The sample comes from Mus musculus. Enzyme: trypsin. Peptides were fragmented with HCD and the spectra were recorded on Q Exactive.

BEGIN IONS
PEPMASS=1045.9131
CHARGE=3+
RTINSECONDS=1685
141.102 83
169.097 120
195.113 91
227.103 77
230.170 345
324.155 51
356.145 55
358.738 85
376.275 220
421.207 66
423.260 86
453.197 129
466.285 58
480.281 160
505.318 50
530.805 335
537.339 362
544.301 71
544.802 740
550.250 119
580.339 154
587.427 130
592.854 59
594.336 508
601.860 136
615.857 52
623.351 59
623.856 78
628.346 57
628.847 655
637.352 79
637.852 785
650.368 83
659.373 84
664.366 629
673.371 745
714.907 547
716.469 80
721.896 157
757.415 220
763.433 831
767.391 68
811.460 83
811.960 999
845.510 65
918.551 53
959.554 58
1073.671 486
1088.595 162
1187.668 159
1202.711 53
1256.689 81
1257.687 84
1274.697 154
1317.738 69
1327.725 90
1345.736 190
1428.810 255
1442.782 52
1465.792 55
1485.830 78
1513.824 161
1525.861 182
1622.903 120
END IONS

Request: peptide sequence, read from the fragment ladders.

The 3+ precursor at m/z 1045.9131 corresponds to a neutral mass of 3134.717 Da.

Beginning at water plus a proton (19.018), read the y ions from the C-terminus:
y1 376.275: +357.257 = K(+229.16)
y2 505.318: +129.043 = E
y? 1073.671: +568.353 = residues left unassigned
y? 1202.711: +129.040 = E
y? 1428.810: +226.099 = a gap that could be E + P
y? 1525.861: +97.051 = P
y? 1622.903: +97.042 = P
Step from the last y ion to MH+: 1512.82 = residues left unassigned

b ions in order from the N-terminus, measured from a proton (1.007):
b1 587.427: +586.420 = K(+229.16) with the terminal +229.16
b2 716.469: +129.042 = E
b3 845.510: +129.041 = E
b4 959.554: +114.044 = N
b5 1088.595: +129.041 = E
b6 1187.668: +99.073 = V
b7 1274.697: +87.029 = S
b8 1345.736: +71.039 = A
b9 1442.782: +97.046 = P
b10 1513.824: +71.042 = A

Partial sequence: [TMT6plex]-K[TMT6plex]EENEVSAPAPP(226.099 Da)E(568.353 Da)EK[TMT6plex].

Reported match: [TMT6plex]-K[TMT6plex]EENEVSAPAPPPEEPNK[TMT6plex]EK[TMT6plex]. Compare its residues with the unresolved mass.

226.099: PE, 226.095 by calculation
568.353: PNK[TMT6plex], 568.354 by calculation
Calculated mass 3134.727 Da; observed 3134.717 Da.

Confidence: confident
Ions assigned: 376.275 y1, 505.318 y2, 1073.671 y5, 537.339 y5++, 1202.711 y6, 601.860 y6++, 1428.810 y8, 714.907 y8++, 1525.861 y9, 763.433 y9++, 1622.903 y10, 811.960 y10++, 587.427 b1, 716.469 b2, 358.738 b2++, 845.510 b3, 423.260 b3++, 959.554 b4, 480.281 b4++, 1088.595 b5, 544.802 b5++, 1187.668 b6, 594.336 b6++, 1274.697 b7, 637.852 b7++, 1345.736 b8, 673.371 b8++, 1442.782 b9, 721.896 b9++, 1513.824 b10, 757.415 b10++, 592.854 y6-H2O++, 1256.689 b7-H2O, 628.847 b7-H2O++, 1327.725 b8-H2O, 664.366 b8-H2O++, 1317.738 a8, 1485.830 a10, 141.102 int AP-CO, 169.097 int AP, 195.113 int PP, 227.103 int PE, 324.155 int PPE, 356.145 int PEE, 421.207 int PPPE, 453.197 int PPEE, 550.250 int PPPEE, 230.170 intact tag, 1257.687 b7-H2O 13C